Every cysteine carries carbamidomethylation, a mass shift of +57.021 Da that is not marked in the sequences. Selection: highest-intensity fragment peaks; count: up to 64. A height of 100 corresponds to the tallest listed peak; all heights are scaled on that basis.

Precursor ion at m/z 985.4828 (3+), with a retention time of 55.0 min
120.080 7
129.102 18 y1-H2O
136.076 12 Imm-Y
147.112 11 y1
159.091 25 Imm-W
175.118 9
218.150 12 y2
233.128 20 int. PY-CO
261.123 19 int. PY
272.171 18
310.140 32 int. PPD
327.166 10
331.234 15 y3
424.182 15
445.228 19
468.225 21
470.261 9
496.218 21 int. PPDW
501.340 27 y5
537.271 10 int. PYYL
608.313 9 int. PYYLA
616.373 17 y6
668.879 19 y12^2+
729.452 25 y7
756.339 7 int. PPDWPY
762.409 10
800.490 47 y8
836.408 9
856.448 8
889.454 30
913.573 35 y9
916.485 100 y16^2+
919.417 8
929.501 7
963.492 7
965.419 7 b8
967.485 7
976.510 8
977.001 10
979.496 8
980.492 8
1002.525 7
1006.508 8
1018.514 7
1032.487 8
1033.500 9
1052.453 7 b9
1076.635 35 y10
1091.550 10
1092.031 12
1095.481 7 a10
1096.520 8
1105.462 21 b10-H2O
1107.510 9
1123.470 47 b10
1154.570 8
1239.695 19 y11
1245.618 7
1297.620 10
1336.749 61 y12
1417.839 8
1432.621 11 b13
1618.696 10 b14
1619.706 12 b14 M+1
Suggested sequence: LKCMTDSESAPPDWPYYLAIDGILAK, probability 0.99
Calculated monoisotopic mass: 2953.4242 Da; Explained intensity: 68%; Cleavages seen: 15 of 25; Precursor neutral mass: 2953.427 Da; Residues the ladder does not order: L1-E8, P11-D13, G22-I23

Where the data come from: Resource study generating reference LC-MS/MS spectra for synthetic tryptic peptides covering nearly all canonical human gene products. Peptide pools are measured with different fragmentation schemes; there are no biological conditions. Experimental condition: run type: standard. The technique used to fragment the peptides was HCD. Source: synthetic peptides.